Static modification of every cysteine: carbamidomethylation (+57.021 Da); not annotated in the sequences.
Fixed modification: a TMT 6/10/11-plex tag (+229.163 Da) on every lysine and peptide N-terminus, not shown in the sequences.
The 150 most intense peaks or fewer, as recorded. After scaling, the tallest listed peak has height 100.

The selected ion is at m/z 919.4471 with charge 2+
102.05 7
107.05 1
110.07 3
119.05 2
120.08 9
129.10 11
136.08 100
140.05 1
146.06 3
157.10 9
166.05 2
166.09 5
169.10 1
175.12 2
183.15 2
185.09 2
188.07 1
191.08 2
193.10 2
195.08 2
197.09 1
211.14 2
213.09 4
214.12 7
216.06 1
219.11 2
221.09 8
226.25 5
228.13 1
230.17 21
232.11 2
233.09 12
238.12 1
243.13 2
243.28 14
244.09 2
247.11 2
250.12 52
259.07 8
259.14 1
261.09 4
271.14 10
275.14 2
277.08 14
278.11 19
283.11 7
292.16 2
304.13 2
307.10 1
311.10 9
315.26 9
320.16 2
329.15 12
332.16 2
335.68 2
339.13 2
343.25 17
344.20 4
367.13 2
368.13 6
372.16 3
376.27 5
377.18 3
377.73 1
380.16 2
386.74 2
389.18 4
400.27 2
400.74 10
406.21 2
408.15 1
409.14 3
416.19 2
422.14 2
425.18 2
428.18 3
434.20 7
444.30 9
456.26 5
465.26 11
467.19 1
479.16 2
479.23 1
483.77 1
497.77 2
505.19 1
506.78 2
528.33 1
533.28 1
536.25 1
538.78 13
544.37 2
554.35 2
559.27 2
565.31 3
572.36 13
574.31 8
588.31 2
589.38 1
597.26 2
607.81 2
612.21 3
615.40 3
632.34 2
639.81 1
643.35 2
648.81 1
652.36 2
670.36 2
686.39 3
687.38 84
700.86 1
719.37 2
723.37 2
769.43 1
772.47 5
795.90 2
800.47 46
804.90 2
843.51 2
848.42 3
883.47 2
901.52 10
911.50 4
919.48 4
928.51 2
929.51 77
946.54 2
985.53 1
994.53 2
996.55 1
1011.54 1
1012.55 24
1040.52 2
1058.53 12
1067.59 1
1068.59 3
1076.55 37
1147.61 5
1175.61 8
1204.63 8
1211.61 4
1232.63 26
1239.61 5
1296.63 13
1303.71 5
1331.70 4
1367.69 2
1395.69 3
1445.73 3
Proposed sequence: ITQDLEM(+15.99)YGVNYF, confident, 99%
PTMs: oxidation on M7
Formula: C81[13C]4H125N16[15N]O26S
Error: -0.6 ppm
Share of listed intensity explained: 73%
Backbone bonds with an ion: 12 of 12
Taxon: Nematostella vectensis
Order not fixed by the main ion series: none
Peak labels: 166.09 y(1); 329.15 y(2); 343.25 b(1); 444.30 b(2); 572.36 b(3); 687.38 b(4); 800.47 b(5); 929.51 b(6); 1076.55 b(7); 1239.61 b(8); 1296.63 b(9); 1395.69 b(10); 425.18 y(3)-H2O; 554.35 b(3)-H2O; 670.36 b(4)-NH3; 911.50 b(6)-H2O; 1012.55 b(7)-CH4SO; 1058.53 b(7)-H2O; 1175.61 b(8)-CH4SO; 1232.63 b(9)-CH4SO; 1331.70 b(10)-CH4SO; 1445.73 b(11)-CH4SO; 315.26 a(1); 544.37 a(3); 772.47 a(5); 901.52 a(6); 1211.61 a(8); 129.10 int. GV-CO; 157.10 int. GV; 193.10 int. YG-CO; 214.12 int. VN; 221.09 int. YG; 243.13 int. LE; 244.09 int. QD; 250.12 int. NY-CO; 259.07 int. EM(+15.99)-H2O; 271.14 int. GVN; 277.08 int. EM(+15.99); 278.11 int. NY; 283.11 int. M(+15.99)Y-CO; 311.10 int. M(+15.99)Y; 320.16 int. YGV; 368.13 int. M(+15.99)YG; 377.18 int. VNY; 434.20 int. YGVN; 467.19 int. M(+15.99)YGV; 505.19 int. DLEM(+15.99); 102.05 immonium E; 120.08 immonium F; 136.08 immonium Y; 230.17 tag ion

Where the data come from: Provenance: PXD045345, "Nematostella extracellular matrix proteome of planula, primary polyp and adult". In terms of species, the sample is from Nematostella vectensis. Experimental condition: material: decellularized mesoglea (extracellular matrix). The protease here was trypsin. Data acquired on Q Exactive.